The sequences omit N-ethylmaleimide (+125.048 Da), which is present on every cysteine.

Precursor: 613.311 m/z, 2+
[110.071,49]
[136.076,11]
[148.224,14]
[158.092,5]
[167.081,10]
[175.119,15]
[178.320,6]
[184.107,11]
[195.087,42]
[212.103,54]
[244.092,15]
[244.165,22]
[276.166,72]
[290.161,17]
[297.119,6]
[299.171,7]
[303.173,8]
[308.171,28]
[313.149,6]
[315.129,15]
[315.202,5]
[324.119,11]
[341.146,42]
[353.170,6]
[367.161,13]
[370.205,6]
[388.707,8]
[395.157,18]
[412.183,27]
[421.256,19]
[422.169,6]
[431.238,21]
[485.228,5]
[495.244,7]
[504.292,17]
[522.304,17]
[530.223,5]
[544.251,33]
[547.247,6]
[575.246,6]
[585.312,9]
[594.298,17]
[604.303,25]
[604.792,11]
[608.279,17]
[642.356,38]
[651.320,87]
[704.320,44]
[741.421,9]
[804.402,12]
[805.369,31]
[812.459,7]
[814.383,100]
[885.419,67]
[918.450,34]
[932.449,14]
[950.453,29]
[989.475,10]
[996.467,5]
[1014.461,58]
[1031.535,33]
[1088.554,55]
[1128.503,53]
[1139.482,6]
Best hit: HGLLTPESDTR (99%)
PTMs: none | Formula: C51H84N16O19 | Monoisotopic mass: 1224.6099 Da | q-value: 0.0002 | Precursor neutral mass: 1224.607 Da
Fragment assignments: 110.071: H immonium; 158.092: y1-NH3; 175.119: y1; 195.087: b2; 276.166: y2; 290.161: b3-H2O; 308.171: b3; 421.256: b4; 504.292: b5-H2O; 522.304: b5; 604.303: parent-H2O^2+; 704.320: y6; 805.369: y7; 918.450: y8; 932.449: b9-H2O; 950.453: b9; 1031.535: y9; 1088.554: y10

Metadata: Organisms in this study: Yarrowia lipolytica and Rhodotorula toruloides. Peptides were produced with trypsin as the protease. MS2 fragmentation method: HCD.